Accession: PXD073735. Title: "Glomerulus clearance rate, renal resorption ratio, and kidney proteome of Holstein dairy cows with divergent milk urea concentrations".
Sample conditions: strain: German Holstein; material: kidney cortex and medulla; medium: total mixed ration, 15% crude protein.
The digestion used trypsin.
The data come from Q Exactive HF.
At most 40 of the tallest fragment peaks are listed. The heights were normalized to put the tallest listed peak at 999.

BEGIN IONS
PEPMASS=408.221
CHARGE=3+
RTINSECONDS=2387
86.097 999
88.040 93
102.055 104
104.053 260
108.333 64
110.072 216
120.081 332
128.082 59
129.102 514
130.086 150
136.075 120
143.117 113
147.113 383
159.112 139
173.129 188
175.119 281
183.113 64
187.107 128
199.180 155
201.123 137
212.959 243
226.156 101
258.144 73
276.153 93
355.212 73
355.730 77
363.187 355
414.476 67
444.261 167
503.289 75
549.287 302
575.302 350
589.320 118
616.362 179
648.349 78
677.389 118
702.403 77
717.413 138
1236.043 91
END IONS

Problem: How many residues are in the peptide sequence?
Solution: A total of 11 residues.

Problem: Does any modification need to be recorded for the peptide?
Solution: No modification to report.

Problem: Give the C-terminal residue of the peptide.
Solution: Lysine, i.e. K.

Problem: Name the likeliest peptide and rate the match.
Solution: KPFAMVSVSEK
Confidence: very strong, 99%

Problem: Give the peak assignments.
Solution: y1 147.113, y2 276.153, y3 363.187, y5 549.287, y6 648.349, b2 226.156, b4 444.261, b5 575.302, y1-H2O 129.102, y1-NH3 130.086, y2-H2O 258.144, b3-H2O 355.212, E immonium 102.055, M immonium 104.053, F immonium 120.081

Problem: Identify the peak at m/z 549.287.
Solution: At m/z 549.287 the ion is y5, which denotes the last 5 residues (SVSEK), charge 1+.

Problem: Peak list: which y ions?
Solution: y1, y2, y3, y5 and y6.

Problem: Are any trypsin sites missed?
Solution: Zero missed sites.